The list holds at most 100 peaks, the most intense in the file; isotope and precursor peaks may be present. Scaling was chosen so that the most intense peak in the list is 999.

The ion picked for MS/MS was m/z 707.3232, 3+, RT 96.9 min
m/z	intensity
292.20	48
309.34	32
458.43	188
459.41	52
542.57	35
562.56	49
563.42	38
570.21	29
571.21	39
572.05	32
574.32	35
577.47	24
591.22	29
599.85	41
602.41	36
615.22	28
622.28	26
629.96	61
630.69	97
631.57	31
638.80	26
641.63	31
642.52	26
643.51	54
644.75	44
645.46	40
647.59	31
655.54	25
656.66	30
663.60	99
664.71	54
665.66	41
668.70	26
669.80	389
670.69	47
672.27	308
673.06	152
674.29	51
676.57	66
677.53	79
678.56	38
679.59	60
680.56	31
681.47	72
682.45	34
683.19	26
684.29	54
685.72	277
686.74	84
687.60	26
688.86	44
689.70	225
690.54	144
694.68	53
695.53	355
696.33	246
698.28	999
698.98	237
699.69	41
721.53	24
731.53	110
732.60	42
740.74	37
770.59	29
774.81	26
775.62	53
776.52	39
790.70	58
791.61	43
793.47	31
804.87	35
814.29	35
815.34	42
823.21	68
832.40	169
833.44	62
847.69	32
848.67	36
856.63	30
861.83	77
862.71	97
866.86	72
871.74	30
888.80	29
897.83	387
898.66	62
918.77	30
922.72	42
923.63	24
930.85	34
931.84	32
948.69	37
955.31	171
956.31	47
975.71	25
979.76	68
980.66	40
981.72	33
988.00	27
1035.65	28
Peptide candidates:
1. NPDADKGPWC(+57.02)FTTD(+57.02)PSVR, 0.75
Measured neutral mass: 2118.948 Da
What each peak is: y4 at 458.43 | y5 at 630.69 | y6 at 731.53 | y10^2 at 663.60 | y15^2 at 897.83 | y16^2 at 955.31 | y17^3 at 669.80 | b7 at 698.28 | b12^2 at 695.53 | y4 isotope at 459.41 | y5 isotope at 631.57 | y6 isotope at 732.60

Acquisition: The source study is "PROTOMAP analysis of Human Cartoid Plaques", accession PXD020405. The sample is from Homo sapiens. 100 µg protein extract separated on 10% SDS-PAGE; each lane cut into 22 bands, in-gel trypsin digestion; label-free LC-MS/MS on LTQ or LTQ Orbitrap Velos. Sample conditions: material: carotid atherosclerotic plaque tissue; clinical group: carotid atherosclerosis; method: SDS-PAGE in-gel tryptic digest, label-free LC-MS/MS; fraction: gel band 1. The protease here was trypsin. These are CID spectra. Fragment m/z values are accurate only to about 0.5.